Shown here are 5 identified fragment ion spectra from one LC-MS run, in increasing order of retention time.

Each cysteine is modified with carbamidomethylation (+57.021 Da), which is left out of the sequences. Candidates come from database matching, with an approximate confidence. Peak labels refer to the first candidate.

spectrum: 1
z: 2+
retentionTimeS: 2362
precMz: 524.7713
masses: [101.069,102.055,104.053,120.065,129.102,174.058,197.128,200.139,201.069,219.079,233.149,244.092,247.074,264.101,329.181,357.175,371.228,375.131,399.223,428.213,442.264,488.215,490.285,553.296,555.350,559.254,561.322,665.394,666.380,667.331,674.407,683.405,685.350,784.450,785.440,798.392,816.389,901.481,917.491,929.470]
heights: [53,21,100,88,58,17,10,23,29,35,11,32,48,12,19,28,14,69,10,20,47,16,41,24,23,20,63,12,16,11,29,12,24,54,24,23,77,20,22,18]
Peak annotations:
120.07 → y(1)
233.15 → y(2)
490.29 → y(4)
561.32 → y(5)
674.41 → y(6)
917.49 → y(8)
247.07 → b(2)
375.13 → b(3)
488.22 → b(4)
559.25 → b(5)
816.39 → b(7)
929.47 → b(8)
102.06 → y(1)-H2O
784.45 → y(7)-H2O
785.44 → y(7)-NH3
219.08 → a(2)
901.48 → a(8)
200.14 → int. AK
244.09 → int. DQ
329.18 → int. AKE
357.18 → int. DQL
371.23 → int. KEL
428.21 → int. DQLA
442.26 → int. LAKE
104.05 → immonium M
Possible identities: {"MDQLAKELT": "98%"}
Formula: C44H77N11O16S; Bonds covered: 7 of 8

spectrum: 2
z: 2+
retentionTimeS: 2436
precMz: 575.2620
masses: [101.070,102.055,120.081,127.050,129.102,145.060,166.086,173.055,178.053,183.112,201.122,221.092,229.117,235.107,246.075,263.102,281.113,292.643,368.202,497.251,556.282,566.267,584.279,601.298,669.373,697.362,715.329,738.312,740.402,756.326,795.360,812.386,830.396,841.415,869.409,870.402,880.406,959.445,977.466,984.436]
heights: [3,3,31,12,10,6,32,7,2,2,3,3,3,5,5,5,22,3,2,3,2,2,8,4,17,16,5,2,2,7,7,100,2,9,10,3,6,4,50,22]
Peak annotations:
166.09 → y(1)
281.11 → y(2)
880.41 → y(7)
977.47 → y(8)
173.06 → b(2)
756.33 → b(7)
869.41 → b(8)
984.44 → b(9)
263.10 → y(2)-H2O
738.31 → b(7)-H2O
145.06 → a(2)
841.42 → a(8)
183.11 → int. SL-H2O
201.12 → int. SL
229.12 → int. LD
368.20 → int. PNR
584.28 → int. PNRES
697.36 → int. PNRESL
102.06 → immonium E
120.08 → immonium F
Possible identities: {"GDPNRESLDF": "95%"}
Formula: C48H72N14O19; Bonds covered: 5 of 9

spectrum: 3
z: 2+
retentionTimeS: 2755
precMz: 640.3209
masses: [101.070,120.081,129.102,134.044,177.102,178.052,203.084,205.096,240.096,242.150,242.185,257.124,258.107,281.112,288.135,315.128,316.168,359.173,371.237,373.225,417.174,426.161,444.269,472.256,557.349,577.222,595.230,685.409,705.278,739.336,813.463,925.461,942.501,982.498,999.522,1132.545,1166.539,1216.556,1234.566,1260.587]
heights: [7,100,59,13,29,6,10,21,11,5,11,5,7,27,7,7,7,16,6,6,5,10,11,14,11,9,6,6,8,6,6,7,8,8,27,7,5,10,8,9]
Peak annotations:
134.04 → y(1)
281.11 → y(2)
595.23 → y(5)
1166.54 → y(10)
242.19 → b(2)
373.23 → b(3)
444.27 → b(4)
557.35 → b(5)
685.41 → b(6)
813.46 → b(7)
942.50 → b(8)
999.52 → b(9)
577.22 → y(5)-H2O
705.28 → y(6)-H2O
982.50 → b(9)-NH3
177.10 → int. GF-CO
203.08 → int. MA
205.10 → int. GF
240.10 → int. QE-H2O
242.15 → int. LQ
257.12 → int. QQ
258.11 → int. QE
315.13 → int. QEG
316.17 → int. MAL
101.07 → immonium Q
120.08 → immonium F
Possible identities: {"IKMALQQEGFD": "99%"}
Formula: C56H90N14O18S; Bonds covered: 10 of 10

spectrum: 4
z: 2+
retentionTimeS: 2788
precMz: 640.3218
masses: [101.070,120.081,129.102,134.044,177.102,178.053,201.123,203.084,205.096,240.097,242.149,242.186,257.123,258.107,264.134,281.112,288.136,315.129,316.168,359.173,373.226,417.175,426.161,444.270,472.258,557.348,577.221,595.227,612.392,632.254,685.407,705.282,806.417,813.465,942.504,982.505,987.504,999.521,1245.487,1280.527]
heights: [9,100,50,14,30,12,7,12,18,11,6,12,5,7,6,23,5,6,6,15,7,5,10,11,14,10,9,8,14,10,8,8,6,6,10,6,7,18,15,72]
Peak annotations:
134.04 → y(1)
281.11 → y(2)
595.23 → y(5)
242.19 → b(2)
373.23 → b(3)
444.27 → b(4)
557.35 → b(5)
685.41 → b(6)
813.47 → b(7)
942.50 → b(8)
999.52 → b(9)
577.22 → y(5)-H2O
705.28 → y(6)-H2O
982.51 → b(9)-NH3
177.10 → int. GF-CO
203.08 → int. MA
205.10 → int. GF
240.10 → int. QE-H2O
242.15 → int. LQ
257.12 → int. QQ
258.11 → int. QE
315.13 → int. QEG
316.17 → int. MAL
101.07 → immonium Q
120.08 → immonium F
Possible identities: {"IKMALQQEGFD": "99%"}
Formula: C56H90N14O18S; Bonds covered: 9 of 10

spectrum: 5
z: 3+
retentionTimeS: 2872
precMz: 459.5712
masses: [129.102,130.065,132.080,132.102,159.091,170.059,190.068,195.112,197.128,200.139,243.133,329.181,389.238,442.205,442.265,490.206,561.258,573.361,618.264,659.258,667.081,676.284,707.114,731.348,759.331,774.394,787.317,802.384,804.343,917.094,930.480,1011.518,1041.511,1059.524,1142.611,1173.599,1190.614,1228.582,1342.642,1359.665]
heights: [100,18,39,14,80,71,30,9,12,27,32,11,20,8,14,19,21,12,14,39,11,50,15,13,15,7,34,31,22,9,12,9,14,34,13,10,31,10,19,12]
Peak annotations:
132.10 → y(1)
389.24 → y(3)
573.36 → y(5)
1190.61 → y(10)
561.26 → b(4)
676.28 → b(5)
804.34 → b(6)
243.13 → y(2)-H2O
442.27 → y(4)-H2O
1173.60 → y(10)-NH3
659.26 → b(5)-NH3
787.32 → b(6)-NH3
1228.58 → b(10)-NH3
200.14 → int. AK
329.18 → int. AKE
490.21 → int. SRMD
159.09 → immonium W
Possible identities: {"WSRMDQLAKEL": "98%"}
Formula: C60H97N17O18S; Bonds covered: 6 of 10

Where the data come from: Species in the dataset: Homo sapiens and Mus musculus. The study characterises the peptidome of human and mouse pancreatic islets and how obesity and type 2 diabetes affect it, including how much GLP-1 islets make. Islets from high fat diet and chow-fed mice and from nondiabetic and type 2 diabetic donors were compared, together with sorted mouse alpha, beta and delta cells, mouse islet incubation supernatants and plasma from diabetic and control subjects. Peptides analyzed as is, no protease digest. Mass spectrometer used: Q Exactive.